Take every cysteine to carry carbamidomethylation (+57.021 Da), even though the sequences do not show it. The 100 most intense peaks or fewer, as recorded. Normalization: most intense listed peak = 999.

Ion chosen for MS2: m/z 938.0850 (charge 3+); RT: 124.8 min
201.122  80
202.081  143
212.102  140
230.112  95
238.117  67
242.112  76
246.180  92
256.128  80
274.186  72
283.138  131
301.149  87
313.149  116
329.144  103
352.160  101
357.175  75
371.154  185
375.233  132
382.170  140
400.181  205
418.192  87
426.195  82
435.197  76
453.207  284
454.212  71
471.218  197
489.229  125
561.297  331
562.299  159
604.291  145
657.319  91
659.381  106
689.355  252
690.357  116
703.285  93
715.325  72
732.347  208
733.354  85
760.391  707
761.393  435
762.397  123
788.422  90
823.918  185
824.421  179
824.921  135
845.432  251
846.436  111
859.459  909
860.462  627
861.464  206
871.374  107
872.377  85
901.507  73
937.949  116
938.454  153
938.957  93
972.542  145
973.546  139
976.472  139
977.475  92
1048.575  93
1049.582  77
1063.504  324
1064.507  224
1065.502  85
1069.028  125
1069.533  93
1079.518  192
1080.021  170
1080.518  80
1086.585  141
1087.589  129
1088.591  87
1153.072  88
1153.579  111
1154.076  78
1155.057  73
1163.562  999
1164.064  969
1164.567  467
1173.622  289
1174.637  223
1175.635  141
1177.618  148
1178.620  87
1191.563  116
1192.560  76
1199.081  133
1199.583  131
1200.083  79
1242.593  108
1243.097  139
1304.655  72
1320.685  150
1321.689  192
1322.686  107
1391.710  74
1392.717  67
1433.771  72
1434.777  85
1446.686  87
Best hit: SNSADQASSESTVEDLQSMIQDQDVK - 99%
PTMs: none
Organism: Sparus aurata
Residues whose order the peaks leave open: S1-N2, S3-D15, D22-D24, V25-K26
Annotation: b2 at 202.081 | y2 at 246.180 | y5 at 604.291 | y6-NH3 at 715.325 | y6 at 732.347 | y6 13C at 733.354 | y7 at 845.432 | y7 13C at 846.436 | y8 at 976.472 | y8 13C at 977.475 | y9 at 1063.504 | y9 13C at 1064.507 | y9 13C2 at 1065.502 | y10 at 1191.563 | y10 13C at 1192.560 | y11 at 1304.655

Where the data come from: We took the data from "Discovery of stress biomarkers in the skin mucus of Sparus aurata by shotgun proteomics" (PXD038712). Biological source: Sparus aurata. Sample conditions: material: skin mucus; treatment: hypoxia. Cleaved with trypsin. MS instrument: Q Exactive.